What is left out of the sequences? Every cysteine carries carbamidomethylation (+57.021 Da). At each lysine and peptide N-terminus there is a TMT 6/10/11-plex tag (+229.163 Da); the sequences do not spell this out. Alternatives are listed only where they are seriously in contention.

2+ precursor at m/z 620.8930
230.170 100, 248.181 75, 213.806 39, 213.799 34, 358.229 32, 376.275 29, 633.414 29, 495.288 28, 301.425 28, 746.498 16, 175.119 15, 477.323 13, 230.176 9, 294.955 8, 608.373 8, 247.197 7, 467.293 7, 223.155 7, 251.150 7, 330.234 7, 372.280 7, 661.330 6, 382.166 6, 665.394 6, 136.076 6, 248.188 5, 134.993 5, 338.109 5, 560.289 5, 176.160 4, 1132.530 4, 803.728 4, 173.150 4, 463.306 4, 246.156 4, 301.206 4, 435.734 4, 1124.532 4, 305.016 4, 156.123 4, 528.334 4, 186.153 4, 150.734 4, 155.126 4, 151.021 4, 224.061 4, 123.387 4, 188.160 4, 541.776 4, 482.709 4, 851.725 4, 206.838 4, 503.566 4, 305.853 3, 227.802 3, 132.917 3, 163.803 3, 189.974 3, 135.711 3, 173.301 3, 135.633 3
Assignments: 376.275 y1 +K; 477.323 y2 +T; 633.414 y4 +GV; 746.498 y5 +L; 358.229 b1 +Q; 495.288 b2 +H; 608.373 b3 +L; 665.394 b4 +G; 330.234 a1; 467.293 a2; 230.170 whole tag
Best candidate: QHLGVTK
Estimated confidence: very strong
PTMs: only the fixed ones | Chemical formula: C50[13C]8H99N13[15N]2O14 | Intensity explained: 41% | Cleavages seen: 6 of 6 | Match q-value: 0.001 | From protein: U3 small nucleolar RNA-associated protein 4 homolog (Utp4, Q8R2N2) | Taxon: Mus musculus | Observed mass: 1239.771 Da | Order not fixed by the main ion series: none

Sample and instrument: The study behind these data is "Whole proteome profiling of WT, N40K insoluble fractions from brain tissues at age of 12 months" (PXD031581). The sample was obtained from Mus musculus. Sample conditions: run type: fraction series; material: hippocampus; time: 12 months of age; extract: RIPA-insoluble fraction (8 M urea, 2% SDS); tmt mix: wild type and N40K transgenic; fraction: 15. Cleavage enzyme: trypsin. Acquired on Q Exactive HF with HCD.